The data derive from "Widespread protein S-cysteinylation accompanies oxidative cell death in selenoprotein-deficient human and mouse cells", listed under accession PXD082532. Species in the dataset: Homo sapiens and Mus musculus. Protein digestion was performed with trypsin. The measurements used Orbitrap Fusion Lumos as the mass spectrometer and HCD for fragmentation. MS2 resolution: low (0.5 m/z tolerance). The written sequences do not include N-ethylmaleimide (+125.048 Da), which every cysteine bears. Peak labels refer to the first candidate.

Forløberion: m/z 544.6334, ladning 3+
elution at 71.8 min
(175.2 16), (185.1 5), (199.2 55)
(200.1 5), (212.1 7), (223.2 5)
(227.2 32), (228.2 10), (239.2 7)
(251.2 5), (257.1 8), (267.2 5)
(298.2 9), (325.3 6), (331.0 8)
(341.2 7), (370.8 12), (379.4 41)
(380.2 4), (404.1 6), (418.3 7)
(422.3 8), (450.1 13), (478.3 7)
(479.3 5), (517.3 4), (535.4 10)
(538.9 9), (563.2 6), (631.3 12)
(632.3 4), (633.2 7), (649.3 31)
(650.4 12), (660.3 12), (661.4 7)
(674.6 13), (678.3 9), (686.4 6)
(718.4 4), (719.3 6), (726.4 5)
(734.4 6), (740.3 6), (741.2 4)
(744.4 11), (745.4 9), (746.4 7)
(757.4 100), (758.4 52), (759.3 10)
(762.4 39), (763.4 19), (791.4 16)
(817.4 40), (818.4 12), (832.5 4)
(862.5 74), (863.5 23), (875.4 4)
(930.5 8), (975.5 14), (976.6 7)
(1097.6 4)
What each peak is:
ion	m/z
y1 +R	175.2
y3 +QD	418.3
y5 +NK	660.3
y6 +P	757.4
y6²⁺	379.4
y9 +NLI	1097.6
y11²⁺ +HI	674.6
y11³⁺	450.1
b3 +(+42.01)-ELH	422.3
b4 +I	535.4
b5 +N	649.3
b5²⁺	325.3
b6 +L	762.4
b7 +I	875.4
b2-H2O	267.2
b4-H2O	517.3
b5-H2O	631.3
b6-H2O	744.4
a2	257.1
prec-H2O³⁺	538.9
b5 iso1	650.4
y5 iso1	661.4
y6 iso1	758.4
b6 iso1	763.4
Top candidate: (+42.01)-ELHINLIPNKQDR (0.75)
Measured neutral mass: 1630.878 Da